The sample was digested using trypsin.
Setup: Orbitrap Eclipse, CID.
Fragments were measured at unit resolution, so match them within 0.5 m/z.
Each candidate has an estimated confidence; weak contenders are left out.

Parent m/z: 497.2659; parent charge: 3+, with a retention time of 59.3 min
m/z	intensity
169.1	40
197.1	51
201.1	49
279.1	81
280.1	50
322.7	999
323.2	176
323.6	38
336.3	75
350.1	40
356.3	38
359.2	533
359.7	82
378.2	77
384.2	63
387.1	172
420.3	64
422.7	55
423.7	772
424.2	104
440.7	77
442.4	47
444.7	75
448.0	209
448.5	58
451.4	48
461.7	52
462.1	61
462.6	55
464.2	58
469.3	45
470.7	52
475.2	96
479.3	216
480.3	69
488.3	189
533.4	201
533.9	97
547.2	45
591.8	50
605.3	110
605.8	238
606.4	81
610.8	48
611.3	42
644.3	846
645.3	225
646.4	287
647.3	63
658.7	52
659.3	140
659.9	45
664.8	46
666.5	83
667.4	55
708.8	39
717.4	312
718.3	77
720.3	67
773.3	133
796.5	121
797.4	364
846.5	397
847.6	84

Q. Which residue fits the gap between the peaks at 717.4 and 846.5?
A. A residue mass of 129.0, that of glutamate (E), matches the observed gap of 129.1.

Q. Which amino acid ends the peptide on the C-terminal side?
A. R (arginine).

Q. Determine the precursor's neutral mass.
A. Applying (m/z − 1.00728) × 3 yields 1488.776 Da.

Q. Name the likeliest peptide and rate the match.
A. (tmtpro)-LDLAEPDEQR [high]

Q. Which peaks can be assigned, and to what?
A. y5^2 322.7 | b4^2 359.2 | y6^2 387.1 | y7^2 422.7 | b5^2 423.7 | y8^2 479.3 | b2 533.4 | y4 547.2 | y5 644.3 | y5 13C 645.3 | b3 646.4 | b3 13C 647.3 | b4 717.4 | b4 13C 718.3 | y6 773.3 | b5 846.5 | b5 13C 847.6

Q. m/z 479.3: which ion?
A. m/z 479.3 is assigned as y8^2, that is, the last 8 residues (LAEPDEQR), charge 2+.

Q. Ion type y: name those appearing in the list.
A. y4, y5, y6, y7 and y8.